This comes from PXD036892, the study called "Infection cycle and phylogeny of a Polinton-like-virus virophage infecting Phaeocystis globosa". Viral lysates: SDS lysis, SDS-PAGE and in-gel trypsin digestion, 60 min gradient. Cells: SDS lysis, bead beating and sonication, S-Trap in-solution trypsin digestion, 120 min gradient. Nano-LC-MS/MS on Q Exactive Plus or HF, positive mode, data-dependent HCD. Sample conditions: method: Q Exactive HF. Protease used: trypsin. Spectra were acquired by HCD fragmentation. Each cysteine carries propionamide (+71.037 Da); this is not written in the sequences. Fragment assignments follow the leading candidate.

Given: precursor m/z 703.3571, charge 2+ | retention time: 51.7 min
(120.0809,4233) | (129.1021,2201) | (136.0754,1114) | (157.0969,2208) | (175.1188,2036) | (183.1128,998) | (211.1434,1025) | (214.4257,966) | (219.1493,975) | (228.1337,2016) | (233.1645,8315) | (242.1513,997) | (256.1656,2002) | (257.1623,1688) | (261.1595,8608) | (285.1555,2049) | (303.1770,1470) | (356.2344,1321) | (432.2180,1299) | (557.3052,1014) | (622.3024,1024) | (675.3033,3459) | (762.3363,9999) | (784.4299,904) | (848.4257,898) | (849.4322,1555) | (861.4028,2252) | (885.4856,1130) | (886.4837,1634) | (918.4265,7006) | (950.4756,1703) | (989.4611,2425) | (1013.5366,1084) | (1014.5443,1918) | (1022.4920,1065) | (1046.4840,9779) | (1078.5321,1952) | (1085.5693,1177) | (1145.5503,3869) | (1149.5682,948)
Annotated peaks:
175.1188  y1
303.1770  y3
432.2180  y4
675.3033  y7
762.3363  y8
861.4028  y9
918.4265  y10
989.4611  y11
1046.4840  y12
1145.5503  y13
261.1595  b2
233.1645  a2
129.1021  VG-28 internal
157.0969  VG internal
228.1337  VGA internal
285.1555  VGAG internal
120.0809  imm(F)
Assignment: LFVGAGVSGGEEGAR
Match confidence: 99%
Molecular formula: C60H96N18O21
Calculated mass: 1404.6997 Da
Precursor error: -0.1 ppm
Backbone bonds with an ion: 10 of 14
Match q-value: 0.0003
Measured neutral mass: 1404.700 Da
Order not shown by the fragments: L1-F2, G9-E11, G13-A14